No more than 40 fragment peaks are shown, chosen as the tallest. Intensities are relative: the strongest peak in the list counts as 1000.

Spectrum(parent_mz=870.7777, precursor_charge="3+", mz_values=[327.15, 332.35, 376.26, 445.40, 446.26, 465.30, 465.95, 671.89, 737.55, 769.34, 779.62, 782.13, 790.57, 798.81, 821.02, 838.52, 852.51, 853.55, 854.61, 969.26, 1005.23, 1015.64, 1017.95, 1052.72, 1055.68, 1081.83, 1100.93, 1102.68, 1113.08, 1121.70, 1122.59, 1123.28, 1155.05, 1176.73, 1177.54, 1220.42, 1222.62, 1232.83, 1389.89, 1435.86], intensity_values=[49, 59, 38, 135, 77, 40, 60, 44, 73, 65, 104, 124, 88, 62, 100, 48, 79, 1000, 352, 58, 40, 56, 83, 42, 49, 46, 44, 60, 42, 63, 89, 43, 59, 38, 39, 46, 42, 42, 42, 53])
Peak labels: 779.62 b7, 737.55 y13 2+, 1121.70 b20 2+, 798.81 b14 2+, 327.15 y6 2+, 671.89 y12-H2O 2+, 1232.83 y11
Peptide: DGVLLR[Label:13C(6)15N(4)]DDENLQMSFVDNVATLK[Label:13C(6)15N(2)]
Chance of being right: 0.35
Close rivals: none
Observed mass: 2609.311 Da

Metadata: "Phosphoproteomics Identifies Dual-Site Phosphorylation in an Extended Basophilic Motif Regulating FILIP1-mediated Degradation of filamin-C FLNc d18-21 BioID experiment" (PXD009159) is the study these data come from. The sample originates from Mus musculus. Recorded for this sample: strain: C2; material: myotubes; treatment: electrical pulse stimulation 4 h; time: differentiation day 4; extract: streptavidin pull-down of biotinylated proteins; mixed conditions: BirA* control, BirA*-FLNc d18-21 with biotin, BirA*-FLNc d18-21 without biotin. Digestion enzyme: trypsin. Instrument: LTQ Orbitrap Elite. Fragment tolerance: 0.5 m/z.